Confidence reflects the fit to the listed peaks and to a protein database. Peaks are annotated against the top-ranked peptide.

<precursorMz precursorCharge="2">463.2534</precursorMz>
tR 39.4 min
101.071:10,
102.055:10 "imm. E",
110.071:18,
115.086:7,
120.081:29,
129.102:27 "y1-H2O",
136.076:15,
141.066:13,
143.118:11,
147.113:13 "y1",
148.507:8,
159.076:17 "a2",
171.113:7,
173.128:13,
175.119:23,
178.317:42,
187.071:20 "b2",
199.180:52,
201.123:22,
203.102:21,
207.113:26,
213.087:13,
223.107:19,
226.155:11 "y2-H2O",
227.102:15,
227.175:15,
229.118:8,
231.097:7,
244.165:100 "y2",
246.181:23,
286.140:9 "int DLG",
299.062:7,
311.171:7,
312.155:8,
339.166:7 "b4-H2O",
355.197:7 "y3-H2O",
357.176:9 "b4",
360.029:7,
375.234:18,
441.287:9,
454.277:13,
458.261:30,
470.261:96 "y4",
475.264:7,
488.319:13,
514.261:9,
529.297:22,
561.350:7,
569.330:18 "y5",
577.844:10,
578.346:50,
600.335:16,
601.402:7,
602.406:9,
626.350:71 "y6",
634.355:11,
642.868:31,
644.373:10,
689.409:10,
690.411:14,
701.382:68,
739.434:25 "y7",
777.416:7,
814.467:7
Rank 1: ADLGVPEPK
Conf.: 0.99
Elemental formula: C41H68N10O14
Calculated monoisotopic mass: 924.4916 Da
Precursor mass error: +0.6 ppm
Bonds covered: 6 of 8
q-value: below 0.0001
Precursor neutral mass: 924.492 Da
Stretches of unproven order: A1-D2, P6-E7

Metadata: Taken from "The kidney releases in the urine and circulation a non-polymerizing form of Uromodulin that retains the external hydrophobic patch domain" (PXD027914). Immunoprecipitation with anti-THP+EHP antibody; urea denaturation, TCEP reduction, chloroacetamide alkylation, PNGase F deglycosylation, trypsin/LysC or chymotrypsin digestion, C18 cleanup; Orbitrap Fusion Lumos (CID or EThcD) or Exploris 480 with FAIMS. Experimental condition: organism: Homo sapiens; method: Orbitrap Fusion Lumos, trypsin digest, EThcD. Protein digestion was performed with trypsin. Spectra were acquired by HCD fragmentation.